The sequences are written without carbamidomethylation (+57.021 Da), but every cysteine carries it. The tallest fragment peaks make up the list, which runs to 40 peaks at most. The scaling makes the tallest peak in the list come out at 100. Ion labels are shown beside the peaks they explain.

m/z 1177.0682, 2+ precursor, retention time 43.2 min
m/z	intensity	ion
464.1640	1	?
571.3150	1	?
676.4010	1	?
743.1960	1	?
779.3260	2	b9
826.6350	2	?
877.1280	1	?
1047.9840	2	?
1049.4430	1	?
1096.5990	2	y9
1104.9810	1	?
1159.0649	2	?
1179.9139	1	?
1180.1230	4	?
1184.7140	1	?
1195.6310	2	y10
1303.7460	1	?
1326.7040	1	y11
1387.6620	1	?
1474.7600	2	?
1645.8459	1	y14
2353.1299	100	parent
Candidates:
#1 GGGYGSTQATFMVFQALAQYQK - tentative
Measured neutral mass: 2352.122 Da

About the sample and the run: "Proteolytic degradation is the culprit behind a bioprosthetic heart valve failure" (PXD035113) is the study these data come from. The origin of the sample is Homo sapiens. Digestion of the proteins employed trypsin. Data acquired on maXis.